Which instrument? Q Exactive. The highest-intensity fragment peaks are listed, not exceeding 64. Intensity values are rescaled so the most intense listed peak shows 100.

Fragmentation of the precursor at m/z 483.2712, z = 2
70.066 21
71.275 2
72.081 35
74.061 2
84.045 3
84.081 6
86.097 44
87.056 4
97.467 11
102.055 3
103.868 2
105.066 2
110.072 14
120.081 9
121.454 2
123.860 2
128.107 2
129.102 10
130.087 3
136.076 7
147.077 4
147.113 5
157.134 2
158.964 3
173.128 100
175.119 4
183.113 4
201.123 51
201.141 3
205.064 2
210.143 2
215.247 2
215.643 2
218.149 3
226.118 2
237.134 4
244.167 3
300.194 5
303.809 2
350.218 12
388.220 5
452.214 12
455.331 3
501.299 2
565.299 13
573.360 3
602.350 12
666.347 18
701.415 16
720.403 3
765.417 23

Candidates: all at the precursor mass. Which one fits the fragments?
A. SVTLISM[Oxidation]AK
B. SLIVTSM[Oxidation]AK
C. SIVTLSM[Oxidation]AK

C = SIVTLSM[Oxidation]AK. Matching b and y ions: 4 for A, 5 for B and 8 for C.

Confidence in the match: secure, 99%
Assigned peaks:
* 72.081 = imm(V)
* 74.061 = imm(T)
* 84.081 = imm(K-NH3)
* 86.097 = imm(L/I)
* 129.102 = y1-H2O
* 130.087 = y1-NH3
* 147.113 = y1
* 173.128 = a2
* 183.113 = b2-H2O
* 201.123 = b2
* 218.149 = y2
* 300.194 = b3
* 388.220 = y4-CH4SO
* 452.214 = y4
* 501.299 = y5-CH4SO
* 565.299 = y5
* 602.350 = y6-CH4SO
* 666.347 = y6
* 701.415 = y7-CH4SO
* 765.417 = y7